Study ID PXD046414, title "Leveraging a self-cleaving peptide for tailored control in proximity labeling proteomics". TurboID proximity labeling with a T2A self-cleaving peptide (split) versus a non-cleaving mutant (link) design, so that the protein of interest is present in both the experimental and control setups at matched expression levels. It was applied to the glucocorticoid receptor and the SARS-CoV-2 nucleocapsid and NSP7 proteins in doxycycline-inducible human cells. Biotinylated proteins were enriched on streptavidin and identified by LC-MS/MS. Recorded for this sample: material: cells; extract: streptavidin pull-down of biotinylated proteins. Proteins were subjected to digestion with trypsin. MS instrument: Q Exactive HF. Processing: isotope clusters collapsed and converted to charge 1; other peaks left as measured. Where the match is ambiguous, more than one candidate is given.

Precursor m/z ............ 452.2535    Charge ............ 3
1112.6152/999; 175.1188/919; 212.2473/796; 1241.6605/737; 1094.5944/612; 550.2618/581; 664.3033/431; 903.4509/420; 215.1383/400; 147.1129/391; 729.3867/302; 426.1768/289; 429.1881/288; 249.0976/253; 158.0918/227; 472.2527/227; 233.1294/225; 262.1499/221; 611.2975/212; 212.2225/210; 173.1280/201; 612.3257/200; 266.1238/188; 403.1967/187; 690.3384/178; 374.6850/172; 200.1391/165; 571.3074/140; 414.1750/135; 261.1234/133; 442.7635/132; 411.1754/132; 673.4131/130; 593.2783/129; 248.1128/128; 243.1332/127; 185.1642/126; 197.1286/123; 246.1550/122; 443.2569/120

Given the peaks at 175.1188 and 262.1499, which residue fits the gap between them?
Between the peaks lies a gap of 87.0311, matching serine (S), for which the residue mass is 87.0320.

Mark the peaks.
175.1188 y1
262.1499 y2
729.3867 y6
1112.6152 y9
1241.6605 y10
243.1332 b2
158.0918 y1-NH3
1094.5944 y9-H2O
612.3257 y10-H2O^2
215.1383 a2

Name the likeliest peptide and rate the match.
LEQVRPQELSR (99%)

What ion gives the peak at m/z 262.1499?
That's y2 at m/z 262.1499, in other words the last 2 residues (SR), charge 1+.

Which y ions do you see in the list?
y1, y2, y6, y9 and y10.

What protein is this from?
Genetic suppressor element 1 (GSE1, Q14687), residues 952 to 962.

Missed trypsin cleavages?
No missed sites.